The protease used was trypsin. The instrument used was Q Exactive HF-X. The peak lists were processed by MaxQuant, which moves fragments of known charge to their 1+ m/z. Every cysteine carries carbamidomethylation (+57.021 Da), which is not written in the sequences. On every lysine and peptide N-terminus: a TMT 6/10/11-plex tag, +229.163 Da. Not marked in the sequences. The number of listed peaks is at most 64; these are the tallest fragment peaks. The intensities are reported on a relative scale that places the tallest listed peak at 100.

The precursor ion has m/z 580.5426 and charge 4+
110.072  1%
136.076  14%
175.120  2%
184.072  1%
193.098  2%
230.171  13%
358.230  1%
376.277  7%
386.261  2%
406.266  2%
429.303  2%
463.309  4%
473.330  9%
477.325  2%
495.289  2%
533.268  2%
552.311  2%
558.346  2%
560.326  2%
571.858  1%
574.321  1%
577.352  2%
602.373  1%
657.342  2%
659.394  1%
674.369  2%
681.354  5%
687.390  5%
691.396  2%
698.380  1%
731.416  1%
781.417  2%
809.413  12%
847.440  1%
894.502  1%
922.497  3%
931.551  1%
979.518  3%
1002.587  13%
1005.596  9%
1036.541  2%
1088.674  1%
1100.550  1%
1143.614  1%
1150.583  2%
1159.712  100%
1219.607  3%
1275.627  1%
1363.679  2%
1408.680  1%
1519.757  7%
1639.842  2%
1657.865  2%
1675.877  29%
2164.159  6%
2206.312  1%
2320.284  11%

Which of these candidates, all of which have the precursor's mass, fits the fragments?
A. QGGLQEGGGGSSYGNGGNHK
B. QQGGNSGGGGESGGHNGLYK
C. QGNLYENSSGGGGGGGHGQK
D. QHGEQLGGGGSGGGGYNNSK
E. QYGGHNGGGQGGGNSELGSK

D
Match counts for b and y ions: 3 for A, 2 for B, 2 for C, 14 for D and 3 for E.

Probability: 0.99
Annotation:
Y immonium	136.076
tag ion	230.171
b5	809.413
y1	376.277
b4	681.354
y2	463.309
b11-H2O	1219.607
b7	979.518
b6	922.497
y3	577.352
b3	552.311
b10	1150.583
y4-NH3	674.369
b8	1036.541
a5	781.417
b2	495.289
y9-NH3++	533.268
y3-NH3	560.326
y4	691.396
H immonium	110.072
b1	358.230
a6	894.502
b14	1408.680